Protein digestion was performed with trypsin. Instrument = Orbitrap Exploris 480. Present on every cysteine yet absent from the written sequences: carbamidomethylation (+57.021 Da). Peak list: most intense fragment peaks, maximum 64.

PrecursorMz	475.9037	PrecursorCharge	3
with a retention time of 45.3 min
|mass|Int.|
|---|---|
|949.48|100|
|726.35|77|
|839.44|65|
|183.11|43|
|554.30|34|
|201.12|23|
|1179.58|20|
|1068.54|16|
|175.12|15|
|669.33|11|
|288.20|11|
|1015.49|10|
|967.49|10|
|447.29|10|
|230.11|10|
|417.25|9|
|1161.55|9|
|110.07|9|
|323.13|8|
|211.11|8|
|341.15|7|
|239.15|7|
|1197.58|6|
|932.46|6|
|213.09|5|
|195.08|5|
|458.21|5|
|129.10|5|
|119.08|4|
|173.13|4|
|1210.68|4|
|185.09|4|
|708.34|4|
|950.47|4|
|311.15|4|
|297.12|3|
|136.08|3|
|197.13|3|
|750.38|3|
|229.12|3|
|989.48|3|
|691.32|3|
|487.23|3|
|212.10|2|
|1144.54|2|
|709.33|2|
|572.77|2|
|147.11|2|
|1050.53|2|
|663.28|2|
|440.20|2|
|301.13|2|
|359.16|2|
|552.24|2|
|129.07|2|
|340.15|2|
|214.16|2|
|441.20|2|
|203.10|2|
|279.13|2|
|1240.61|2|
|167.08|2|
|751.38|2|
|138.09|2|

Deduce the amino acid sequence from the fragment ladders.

The precursor appears at m/z 475.9037 with charge 3+; its neutral mass is 1424.689 Da.

From the C-terminus, the y series, with water plus one proton (19.018) as its origin:
y1 175.12: +156.10 = R
y2 288.20: +113.08 = L/I
y3 417.25: +129.05 = E
y4 554.30: +137.05 = H
y5 669.33: +115.03 = D
y6 726.35: +57.02 = G
y7 839.44: +113.09 = L/I
y8 967.49: +128.05 = Q
y9 1068.54: +101.05 = T
y10 1197.58: +129.04 = E
Final y -> MH+: 228.12 = a gap that fits D + L/I, or E + V (order open)

Combined: [228.12 Da]ETQLGDHELR. These steps give only the mass of each gap. I and L are not distinguished.

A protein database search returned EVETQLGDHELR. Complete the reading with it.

228.12 Da is EV, whose residues add up to 228.111.
Calculated mass 1424.690 Da; observed 1424.689 Da.

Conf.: 0.99
Peak assignments:
110.07 → imm H
175.12 → y1
201.12 → a2
211.11 → b2-H2O
212.10 → int TQ-H2O
229.12 → b2
230.11 → int TQ
288.20 → y2
340.15 → b3-H2O
341.15 → int ETQ-H2O
359.16 → int ETQ
417.25 → y3
441.20 → b4-H2O
554.30 → y4
669.33 → y5
708.34 → y6-H2O
709.33 → y6-NH3
726.35 → y6
839.44 → y7
949.48 → y8-H2O
950.47 → y8-NH3
967.49 → y8
1050.53 → y9-H2O
1068.54 → y9
1179.58 → y10-H2O
1197.58 → y10